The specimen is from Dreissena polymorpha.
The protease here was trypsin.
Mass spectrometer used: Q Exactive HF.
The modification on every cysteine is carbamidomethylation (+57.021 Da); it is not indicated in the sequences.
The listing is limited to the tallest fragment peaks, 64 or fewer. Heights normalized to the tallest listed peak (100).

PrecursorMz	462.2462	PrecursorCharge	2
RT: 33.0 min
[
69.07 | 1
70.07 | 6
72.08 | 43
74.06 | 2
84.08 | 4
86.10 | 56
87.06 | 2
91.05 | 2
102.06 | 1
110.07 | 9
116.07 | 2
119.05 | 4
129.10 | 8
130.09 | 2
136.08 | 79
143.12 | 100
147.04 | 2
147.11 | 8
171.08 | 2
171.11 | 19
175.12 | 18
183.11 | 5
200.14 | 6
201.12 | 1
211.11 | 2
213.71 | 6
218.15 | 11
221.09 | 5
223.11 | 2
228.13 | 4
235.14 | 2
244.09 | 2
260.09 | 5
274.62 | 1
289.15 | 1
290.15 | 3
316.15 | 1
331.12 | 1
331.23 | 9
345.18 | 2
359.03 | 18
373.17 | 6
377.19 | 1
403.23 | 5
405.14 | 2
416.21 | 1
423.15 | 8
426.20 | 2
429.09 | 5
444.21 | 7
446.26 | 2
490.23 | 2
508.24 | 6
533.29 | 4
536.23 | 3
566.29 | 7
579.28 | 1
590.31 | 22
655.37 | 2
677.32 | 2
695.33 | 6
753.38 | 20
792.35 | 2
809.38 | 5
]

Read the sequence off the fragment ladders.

Precursor (2+) at m/z 462.2462: neutral mass 922.478 Da.

Stepping through the y ions from the C-terminus, beginning from water plus a proton (19.018):
y1 147.11: +128.09 = K
y2 218.15: +71.04 = A
y3 331.23: +113.08 = L/I
y4 446.26: +115.03 = D
y5 533.29: +87.03 = S
y6 590.31: +57.02 = G
y7 753.38: +163.07 = Y
Difference between MH+ and the last y ion: 170.11 = a mass that would fit A + V, or G + L/I

From these steps alone: [gap 170.11]YGSDLAK. Any L could be I.

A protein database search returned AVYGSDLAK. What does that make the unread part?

170.11: AV, 170.106 by calculation
Whole peptide: calculated 922.476 Da, measured 922.478.

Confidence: 99%
Assignments:
147.11	y1+
218.15	y2+
331.23	y3+
446.26	y4+
533.29	y5+
590.31	y6+
753.38	y7+
377.19	y7++
171.11	b2+
129.10	y1-H2O+
130.09	y1-NH3+
200.14	y2-H2O+
201.12	y2-NH3+
143.12	a2+
221.09	int(YG)
260.09	int(GSD)
316.15	int(SDL)
373.17	int(GSDL)
423.15	int(YGSD)
72.08	Imm-V
84.08	Imm-K-NH3
86.10	Imm-L/I
136.08	Imm-Y